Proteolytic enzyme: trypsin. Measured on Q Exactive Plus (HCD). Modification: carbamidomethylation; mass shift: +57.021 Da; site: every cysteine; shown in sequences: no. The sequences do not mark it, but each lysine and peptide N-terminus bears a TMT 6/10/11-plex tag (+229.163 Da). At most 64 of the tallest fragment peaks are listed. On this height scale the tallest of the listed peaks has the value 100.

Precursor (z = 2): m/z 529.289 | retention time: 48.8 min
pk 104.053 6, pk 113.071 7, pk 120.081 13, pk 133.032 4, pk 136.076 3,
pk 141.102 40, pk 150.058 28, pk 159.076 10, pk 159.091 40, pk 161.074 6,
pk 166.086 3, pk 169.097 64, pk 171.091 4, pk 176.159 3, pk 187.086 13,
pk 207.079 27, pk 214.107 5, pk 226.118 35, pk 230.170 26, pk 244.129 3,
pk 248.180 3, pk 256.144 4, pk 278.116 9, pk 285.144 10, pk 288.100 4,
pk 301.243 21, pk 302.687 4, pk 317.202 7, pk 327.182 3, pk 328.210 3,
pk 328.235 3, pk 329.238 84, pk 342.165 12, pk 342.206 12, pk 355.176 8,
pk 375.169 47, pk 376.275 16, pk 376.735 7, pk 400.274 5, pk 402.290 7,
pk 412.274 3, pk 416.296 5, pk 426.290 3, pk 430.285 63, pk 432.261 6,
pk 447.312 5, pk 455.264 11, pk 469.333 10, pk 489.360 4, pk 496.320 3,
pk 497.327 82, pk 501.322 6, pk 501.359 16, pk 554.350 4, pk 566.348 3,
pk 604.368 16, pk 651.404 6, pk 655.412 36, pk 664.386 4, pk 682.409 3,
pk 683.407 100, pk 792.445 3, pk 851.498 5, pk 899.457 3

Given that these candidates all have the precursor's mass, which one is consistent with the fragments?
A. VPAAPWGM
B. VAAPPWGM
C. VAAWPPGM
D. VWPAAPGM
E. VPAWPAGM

E, peptide VPAWPAGM. Counting the matched b and y ions gives 6 for A, 5 for B, 5 for C, 6 for D and 9 for E.

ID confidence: 99%
Peak annotations: M immonium 104.053, int PA-CO 141.102, y1+ 150.058, W immonium 159.091, int PA 169.097, y2+ 207.079, int PAG 226.118, intact tag 230.170, y3+ 278.116, a1+ 301.243, b1+ 329.238, int PAW 355.176, y4+ 375.169, b2+ 426.290, a3+ 469.333, b3+ 497.327, a4+ 655.412, b4+ 683.407, b6+ 851.498